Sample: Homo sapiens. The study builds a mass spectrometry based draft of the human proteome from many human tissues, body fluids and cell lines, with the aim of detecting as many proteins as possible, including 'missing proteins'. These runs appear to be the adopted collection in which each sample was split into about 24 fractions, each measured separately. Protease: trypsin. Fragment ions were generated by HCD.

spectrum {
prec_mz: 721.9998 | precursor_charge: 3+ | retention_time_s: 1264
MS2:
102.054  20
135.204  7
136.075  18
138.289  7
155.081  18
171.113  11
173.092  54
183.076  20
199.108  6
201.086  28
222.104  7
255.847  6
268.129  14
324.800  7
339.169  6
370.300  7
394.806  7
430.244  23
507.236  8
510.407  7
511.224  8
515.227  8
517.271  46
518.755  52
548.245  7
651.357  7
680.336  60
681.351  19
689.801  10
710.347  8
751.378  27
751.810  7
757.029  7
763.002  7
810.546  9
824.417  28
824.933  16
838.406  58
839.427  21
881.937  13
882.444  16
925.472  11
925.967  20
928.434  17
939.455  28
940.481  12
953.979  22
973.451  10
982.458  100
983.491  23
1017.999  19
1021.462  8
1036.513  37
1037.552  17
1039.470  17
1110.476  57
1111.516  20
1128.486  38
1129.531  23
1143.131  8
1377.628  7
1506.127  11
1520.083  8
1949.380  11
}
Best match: EAGGSDGPRETAPTSAYSSPAR
Confidence: 90%
Mods: none
Molecular formula: C88H138N28O36
Share of listed intensity explained: 62%
From protein: Heat shock 70 kDa protein 12A (HSPA12A, O43301)
Residues: 5-26
Species: Homo sapiens
Observed mass: 2162.978 Da
Order not shown by the fragments: E1-A2, G3-S5, G7-A12, S19-R22
Fragment assignments: a1 (102.054) | imm. Y (136.075) | internal-GP (155.081) | internal-PT-CO (171.113) | a2 (173.092) | b2-H2O (183.076) | internal-PT (199.108) | b2 (201.086) | y4 (430.244) | y5 (517.271) | y10++ (518.755) | y6 (680.336) | y7 (751.378) | y16++ (824.417) | y8 (838.406) | y17++ (881.937) | y17++ isotope (882.444) | y9 (939.455) | y20-H2O++ (973.451) | y20++ (982.458) | y10 (1036.513) | b12-H2O (1110.476) | b12 (1128.486)